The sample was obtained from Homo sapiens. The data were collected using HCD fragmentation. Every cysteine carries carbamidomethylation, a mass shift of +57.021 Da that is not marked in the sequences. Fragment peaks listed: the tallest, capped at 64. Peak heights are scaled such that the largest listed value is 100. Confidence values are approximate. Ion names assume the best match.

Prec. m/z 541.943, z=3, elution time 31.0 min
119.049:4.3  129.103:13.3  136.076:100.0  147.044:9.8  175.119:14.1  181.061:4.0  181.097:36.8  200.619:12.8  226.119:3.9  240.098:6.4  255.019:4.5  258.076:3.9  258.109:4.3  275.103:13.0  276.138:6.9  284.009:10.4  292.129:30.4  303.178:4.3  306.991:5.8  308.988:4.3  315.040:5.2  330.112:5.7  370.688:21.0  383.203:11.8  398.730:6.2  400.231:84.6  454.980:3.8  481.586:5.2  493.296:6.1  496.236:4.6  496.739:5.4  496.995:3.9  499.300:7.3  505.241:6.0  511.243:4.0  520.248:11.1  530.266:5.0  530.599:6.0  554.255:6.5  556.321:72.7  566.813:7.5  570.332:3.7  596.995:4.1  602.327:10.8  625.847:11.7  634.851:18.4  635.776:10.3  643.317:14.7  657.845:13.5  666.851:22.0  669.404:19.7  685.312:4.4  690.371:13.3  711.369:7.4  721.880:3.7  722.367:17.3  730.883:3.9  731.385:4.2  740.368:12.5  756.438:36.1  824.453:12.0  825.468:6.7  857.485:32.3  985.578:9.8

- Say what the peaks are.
  imm Y = 136.076; y1 = 175.119; y3^2 = 200.619; int. PQ = 226.119; int. QE-H2O = 240.098; int. QE = 258.109; b2-NH3 = 275.103; int. M[+15.9949]K = 276.138; b2 = 292.129; y2 = 303.178; y3-NH3 = 383.203; y3 = 400.231; y9^2 = 493.296; y4 = 499.300; y5 = 556.321; y10^2 = 566.813; y11-CH4SO^2 = 570.332; y11^2 = 602.327; y12-CH4SO^2 = 634.851; y12-H2O^2 = 657.845; y12^2 = 666.851; y6 = 669.404; y13-H2O^2 = 721.880; y13-NH3^2 = 722.367; y13^2 = 730.883; y13^2 iso1 = 731.385; y7 = 756.438; y8 = 857.485; y9 = 985.578

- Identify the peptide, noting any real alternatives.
  - YQEAM[+15.9949]KTSLGVPQR - 0.99